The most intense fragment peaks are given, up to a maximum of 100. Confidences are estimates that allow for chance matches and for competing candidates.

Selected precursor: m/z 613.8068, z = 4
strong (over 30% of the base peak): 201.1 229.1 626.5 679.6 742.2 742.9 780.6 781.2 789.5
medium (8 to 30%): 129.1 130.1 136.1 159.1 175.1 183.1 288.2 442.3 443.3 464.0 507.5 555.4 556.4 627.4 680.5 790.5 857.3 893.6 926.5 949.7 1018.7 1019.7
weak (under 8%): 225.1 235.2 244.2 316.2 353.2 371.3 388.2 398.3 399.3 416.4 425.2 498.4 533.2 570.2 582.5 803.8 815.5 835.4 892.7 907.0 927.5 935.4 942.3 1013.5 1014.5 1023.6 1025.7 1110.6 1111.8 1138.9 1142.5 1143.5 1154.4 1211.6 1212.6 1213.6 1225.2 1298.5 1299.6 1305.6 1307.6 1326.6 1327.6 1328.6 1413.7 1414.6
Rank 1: GATGEVHCEKVQCPRLACAQPVR
P(correct): 0.98
Calculated monoisotopic mass: 2451.1933 Da
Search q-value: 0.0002
From protein: Chordin (Chrd, Q9Z0E2)
Species: Mus musculus
Order not shown by the fragments: G1-A2, G4-E5, V6-C13, L16-C18, A19-Q20, P21-V22
Peak assignments: b2 (129.1), y1 (175.1), y3-H2O (353.2), y3 (371.3), a5 (388.2), b5-H2O (398.3), y9^2+ (507.5), y18^3+ (679.6), y20^3+ (742.2), b15-H2O^2+ (789.5), y8 (857.3), b18^2+ (942.3), y9 (1013.5), y9 iso1 (1014.5), y10 (1110.6)

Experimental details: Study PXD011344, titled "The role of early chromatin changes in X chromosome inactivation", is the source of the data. Sample organism: Mus musculus. Conditions of this sample: strain: TX1072 female embryonic stem cell line or derived clone; material: embryonic stem cell nuclear extract; extract: anti-FLAG immunoprecipitation, on-bead digest. The enzyme used for digestion was trypsin. The spectra come from Orbitrap Fusion, and fragmentation was by HCD. Low-resolution MS/MS; allow 0.5 m/z on fragment masses.